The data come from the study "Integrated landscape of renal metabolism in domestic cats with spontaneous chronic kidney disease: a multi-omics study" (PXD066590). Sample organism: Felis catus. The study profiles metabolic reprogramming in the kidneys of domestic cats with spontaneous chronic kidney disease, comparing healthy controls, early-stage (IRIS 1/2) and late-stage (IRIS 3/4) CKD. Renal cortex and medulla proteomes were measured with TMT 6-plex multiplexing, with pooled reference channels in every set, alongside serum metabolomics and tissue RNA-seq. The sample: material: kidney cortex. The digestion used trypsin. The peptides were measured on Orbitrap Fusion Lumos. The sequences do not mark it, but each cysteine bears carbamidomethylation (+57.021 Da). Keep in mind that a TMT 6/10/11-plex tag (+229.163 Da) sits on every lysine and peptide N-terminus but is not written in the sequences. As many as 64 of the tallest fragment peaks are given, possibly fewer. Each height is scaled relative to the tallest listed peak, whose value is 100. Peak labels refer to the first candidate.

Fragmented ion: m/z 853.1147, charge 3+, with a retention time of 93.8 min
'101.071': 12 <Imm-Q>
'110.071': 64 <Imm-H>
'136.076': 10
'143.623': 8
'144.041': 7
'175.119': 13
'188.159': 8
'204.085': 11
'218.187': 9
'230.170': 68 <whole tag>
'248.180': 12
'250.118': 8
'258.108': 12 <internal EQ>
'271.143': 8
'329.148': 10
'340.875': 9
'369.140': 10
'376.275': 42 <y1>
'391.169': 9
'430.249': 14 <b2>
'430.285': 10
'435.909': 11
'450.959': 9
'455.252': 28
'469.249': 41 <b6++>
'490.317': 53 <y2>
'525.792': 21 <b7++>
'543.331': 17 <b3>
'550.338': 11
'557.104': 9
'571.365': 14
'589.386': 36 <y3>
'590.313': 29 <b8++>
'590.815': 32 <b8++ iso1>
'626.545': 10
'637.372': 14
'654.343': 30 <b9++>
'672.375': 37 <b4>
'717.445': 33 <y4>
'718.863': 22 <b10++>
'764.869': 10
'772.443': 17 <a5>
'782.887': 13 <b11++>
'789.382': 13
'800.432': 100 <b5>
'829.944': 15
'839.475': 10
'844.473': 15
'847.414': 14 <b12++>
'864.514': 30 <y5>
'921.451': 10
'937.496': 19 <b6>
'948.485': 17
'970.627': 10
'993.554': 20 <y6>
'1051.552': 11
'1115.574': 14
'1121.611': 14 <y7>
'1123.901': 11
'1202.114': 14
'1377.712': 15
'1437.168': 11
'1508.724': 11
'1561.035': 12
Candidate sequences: {"AELEQHLEQEQEFQVNK": "confident"}
PTMs: only the fixed ones
Molecular formula: C106[13C]8H179N27[15N]2O37
Calculated monoisotopic mass: 2556.3226 Da
Share of listed intensity explained: 64%
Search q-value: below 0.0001
Organism: Felis catus
Order taken from the database: A1-E2